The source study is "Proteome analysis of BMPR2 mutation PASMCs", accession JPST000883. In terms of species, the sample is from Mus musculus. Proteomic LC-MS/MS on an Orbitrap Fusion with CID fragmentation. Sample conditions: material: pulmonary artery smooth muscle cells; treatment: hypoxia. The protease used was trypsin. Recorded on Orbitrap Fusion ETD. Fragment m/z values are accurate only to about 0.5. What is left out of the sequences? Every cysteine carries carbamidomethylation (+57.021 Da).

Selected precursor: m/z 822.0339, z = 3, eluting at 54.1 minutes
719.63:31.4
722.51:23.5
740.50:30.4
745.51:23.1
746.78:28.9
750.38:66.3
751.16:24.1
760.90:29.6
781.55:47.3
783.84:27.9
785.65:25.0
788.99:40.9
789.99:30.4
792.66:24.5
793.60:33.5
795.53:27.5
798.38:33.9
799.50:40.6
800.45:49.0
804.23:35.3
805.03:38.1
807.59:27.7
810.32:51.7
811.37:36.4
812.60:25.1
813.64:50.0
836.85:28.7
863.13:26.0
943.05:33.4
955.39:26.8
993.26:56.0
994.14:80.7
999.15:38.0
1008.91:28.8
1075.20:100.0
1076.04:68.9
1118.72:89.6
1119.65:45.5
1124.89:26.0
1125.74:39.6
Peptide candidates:
1. NNSYTCYTAAICGMPVHTTFR	90%
Chemical formula: C105H158N30O33S3; Intensity explained: 22%; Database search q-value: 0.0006; Source protein: Sodium-dependent phosphate transporter 2 (Slc20a2, Q80UP8); Location: 383-403; Organism: Mus musculus; Neutral mass: 2463.080 Da
Peak labels: {"b6": 740.50, "y14^2+": 781.55, "b14-H2O^2+": 795.53, "y15^2+": 863.13, "y16^2+": 943.05, "y18^2+": 1075.20, "y19^2+": 1118.72}